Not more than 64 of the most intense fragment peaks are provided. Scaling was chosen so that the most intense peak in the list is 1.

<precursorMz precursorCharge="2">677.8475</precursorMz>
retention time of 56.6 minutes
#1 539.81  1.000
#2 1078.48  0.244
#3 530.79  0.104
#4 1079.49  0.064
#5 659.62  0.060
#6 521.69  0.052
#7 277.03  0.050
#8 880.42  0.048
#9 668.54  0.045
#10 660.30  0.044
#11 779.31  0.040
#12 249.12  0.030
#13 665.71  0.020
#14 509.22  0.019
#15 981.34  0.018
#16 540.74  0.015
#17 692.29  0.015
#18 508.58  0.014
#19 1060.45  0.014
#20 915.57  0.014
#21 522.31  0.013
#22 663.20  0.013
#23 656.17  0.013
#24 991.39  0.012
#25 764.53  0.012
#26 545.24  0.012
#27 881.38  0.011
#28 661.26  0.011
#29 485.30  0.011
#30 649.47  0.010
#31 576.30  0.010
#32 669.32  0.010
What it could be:
1. FEPTTSFDVIAK (99%)
Formula: C63H95N13O20
Matched intensity: 79%
Bonds covered: 5 of 11
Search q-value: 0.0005
Precursor neutral mass: 1353.680 Da
Annotated peaks: y5 545.24 | y7 +SF 779.31 | y8 +T 880.42 | y10 +PT 1078.48 | y10²⁺ 539.81 | b2 +FE 277.03 | b6 663.20 | y10-H2O²⁺ 530.79 | a2 249.12 | y8 iso1 881.38 | y10 iso1 1079.49

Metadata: Cleavage enzyme: trypsin. How were the spectra acquired? On LTQ Orbitrap Velos, using CID. Fragment m/z values are accurate only to about 0.5.